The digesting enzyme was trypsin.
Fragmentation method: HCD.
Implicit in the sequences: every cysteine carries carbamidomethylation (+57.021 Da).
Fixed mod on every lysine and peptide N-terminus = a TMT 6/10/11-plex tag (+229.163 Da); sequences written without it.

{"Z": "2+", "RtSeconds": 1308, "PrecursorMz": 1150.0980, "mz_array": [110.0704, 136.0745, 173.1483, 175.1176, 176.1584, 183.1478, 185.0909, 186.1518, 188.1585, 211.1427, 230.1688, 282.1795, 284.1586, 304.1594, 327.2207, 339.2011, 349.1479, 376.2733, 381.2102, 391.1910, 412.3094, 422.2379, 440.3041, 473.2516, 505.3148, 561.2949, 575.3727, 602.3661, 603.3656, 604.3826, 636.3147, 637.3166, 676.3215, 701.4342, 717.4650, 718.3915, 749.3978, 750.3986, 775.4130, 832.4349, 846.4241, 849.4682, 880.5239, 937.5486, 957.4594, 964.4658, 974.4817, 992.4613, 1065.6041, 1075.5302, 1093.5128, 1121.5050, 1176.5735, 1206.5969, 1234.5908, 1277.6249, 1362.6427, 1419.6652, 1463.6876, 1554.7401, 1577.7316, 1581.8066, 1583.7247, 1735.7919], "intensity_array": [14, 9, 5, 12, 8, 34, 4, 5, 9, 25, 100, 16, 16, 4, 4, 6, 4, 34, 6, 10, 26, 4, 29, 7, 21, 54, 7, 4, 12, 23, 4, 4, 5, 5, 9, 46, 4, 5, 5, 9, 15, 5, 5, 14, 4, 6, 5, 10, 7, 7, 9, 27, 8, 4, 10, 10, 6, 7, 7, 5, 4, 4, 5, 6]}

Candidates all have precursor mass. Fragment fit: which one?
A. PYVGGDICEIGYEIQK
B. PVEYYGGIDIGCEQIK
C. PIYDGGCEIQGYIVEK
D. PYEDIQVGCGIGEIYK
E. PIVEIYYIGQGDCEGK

Candidate C: PIYDGGCEIQGYIVEK.

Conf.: 99%
Interpreted peaks:
y_1: 376.2733
y_2: 505.3148
y_3: 604.3826
y_4: 717.4650
y_5: 880.5239
y_6: 937.5486
y_7: 1065.6041
y_12: 1581.8066
b_1: 327.2207
b_2: 440.3041
b_3: 603.3656
b_4: 718.3915
b_5: 775.4130
b_6: 832.4349
b_7: 992.4613
b_8: 1121.5050
b_9: 1234.5908
b_10: 1362.6427
b_11: 1419.6652
a_2: 412.3094
a_3: 575.3727
a_7: 964.4658
a_8: 1093.5128
a_9: 1206.5969
int QGY: 349.1479
imm(Y): 136.0745
tag ion: 230.1688